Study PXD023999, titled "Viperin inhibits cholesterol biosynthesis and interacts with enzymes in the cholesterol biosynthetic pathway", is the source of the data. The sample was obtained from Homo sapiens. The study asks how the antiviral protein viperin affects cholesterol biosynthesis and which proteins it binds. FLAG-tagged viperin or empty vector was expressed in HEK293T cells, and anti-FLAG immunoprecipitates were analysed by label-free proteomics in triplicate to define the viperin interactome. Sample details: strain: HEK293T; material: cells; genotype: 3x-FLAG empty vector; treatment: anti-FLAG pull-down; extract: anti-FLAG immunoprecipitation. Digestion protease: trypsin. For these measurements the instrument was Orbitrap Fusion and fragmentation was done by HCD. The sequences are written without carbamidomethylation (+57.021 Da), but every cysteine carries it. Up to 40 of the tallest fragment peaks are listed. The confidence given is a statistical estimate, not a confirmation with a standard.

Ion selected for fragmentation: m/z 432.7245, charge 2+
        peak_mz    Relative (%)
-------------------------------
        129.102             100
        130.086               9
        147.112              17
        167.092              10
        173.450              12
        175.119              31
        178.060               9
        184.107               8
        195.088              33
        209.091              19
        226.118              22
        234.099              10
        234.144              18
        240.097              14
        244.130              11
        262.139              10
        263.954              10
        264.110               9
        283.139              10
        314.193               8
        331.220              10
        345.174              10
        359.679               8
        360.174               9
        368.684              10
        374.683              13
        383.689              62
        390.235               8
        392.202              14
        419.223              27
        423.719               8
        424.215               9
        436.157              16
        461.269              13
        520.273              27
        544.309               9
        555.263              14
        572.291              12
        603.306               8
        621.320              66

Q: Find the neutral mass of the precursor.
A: Neutral mass: 863.434 Da; formula: (m/z − 1.00728) × 2.

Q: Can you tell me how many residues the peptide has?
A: The peptide has 8 residues.

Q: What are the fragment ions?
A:
y(1)-H2O 129.102
y(1)-NH3 130.086
y(1) 147.112
b(2)-H2O 226.118
y(2) 234.144
b(2) 244.130
b(3) 345.174
b(7)++ 359.679
y(4) 419.223
parent-H2O++ 423.719
parent-NH3++ 424.215
y(5) 520.273
y(6)-H2O 603.306
y(6) 621.320

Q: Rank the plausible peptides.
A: {"DKTTGQSK": "99%"}

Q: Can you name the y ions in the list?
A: y1, y2, y4, y5 and y6.

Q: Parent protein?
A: Eukaryotic translation initiation factor 3 subunit G (EIF3G, O75821), residues 273 to 280.

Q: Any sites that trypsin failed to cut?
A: 1 altogether: after K2.

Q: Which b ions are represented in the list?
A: b2, b3 and b7.